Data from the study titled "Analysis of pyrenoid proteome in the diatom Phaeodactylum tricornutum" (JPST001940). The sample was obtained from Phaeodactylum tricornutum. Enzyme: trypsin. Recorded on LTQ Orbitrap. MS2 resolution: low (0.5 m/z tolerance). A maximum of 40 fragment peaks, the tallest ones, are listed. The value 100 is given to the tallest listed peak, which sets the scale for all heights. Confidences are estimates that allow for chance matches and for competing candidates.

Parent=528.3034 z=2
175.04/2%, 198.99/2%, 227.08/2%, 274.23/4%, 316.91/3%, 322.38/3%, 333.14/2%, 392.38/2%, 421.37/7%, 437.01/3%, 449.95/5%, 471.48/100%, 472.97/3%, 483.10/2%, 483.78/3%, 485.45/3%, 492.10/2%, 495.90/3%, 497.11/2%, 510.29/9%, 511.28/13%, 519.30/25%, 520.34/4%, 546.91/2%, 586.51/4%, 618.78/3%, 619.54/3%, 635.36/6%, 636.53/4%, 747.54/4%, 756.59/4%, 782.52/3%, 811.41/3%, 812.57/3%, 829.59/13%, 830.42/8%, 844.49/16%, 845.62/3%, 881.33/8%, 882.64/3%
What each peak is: [(175.04, "y(1)"), (274.23, "y(2)"), (421.37, "y(3)"), (619.54, "y(5)"), (747.54, "y(6)"), (844.49, "y(7)"), (471.48, "y(8) 2+"), (635.36, "b(7)"), (782.52, "b(8)"), (881.33, "b(9)"), (845.62, "y(7) 13C")]
Best candidate: GGPPQVVFVR, 0.99
Elemental formula: C49H78N14O12; Calculated mass: 1054.5924 Da; Error: -0.1 ppm; Explained intensity: 53%; Bonds covered: 7 of 9; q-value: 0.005; Protein: Acetyl-coa carboxylase (ACC1, B7G7S4); Observed mass: 1054.592 Da; Order taken from the database: none